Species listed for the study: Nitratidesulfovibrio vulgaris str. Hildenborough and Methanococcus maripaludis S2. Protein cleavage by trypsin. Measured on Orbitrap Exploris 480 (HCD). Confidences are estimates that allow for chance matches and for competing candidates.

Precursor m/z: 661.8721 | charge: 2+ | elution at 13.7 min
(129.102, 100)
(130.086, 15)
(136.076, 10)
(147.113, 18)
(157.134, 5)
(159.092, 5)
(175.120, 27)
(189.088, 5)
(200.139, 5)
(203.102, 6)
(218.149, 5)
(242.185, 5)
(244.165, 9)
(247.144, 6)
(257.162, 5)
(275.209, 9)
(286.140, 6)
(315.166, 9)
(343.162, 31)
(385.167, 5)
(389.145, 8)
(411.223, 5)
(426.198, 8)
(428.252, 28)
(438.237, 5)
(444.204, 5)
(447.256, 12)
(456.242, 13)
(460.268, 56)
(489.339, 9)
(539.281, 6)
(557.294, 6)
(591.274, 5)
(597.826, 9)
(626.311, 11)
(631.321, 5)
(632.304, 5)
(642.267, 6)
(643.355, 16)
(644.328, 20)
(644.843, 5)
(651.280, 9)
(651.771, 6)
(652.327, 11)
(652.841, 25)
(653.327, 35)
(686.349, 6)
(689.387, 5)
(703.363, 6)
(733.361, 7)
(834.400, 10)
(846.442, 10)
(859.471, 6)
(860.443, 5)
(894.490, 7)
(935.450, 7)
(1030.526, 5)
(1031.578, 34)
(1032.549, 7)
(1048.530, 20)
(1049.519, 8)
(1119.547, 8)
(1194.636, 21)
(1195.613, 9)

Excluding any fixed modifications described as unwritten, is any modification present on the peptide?
No, none.

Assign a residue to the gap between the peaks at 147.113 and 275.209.
With a residue mass of 128.095, lysine (K) matches the gap of 128.096.

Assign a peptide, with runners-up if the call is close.
KYGGELADTLKK, secure

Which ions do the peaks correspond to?
147.113 y1 +K, 275.209 y2 +K, 489.339 y4 +TL, 1031.578 y10, 1194.636 y11 +Y, 597.826 y11^2, 834.400 b8, 935.450 b9 +T, 1048.530 b10 +L, 129.102 y1-H2O, 130.086 y1-NH3, 1030.526 b10-H2O, 136.076 imm(Y)

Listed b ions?
b8, b9 and b10.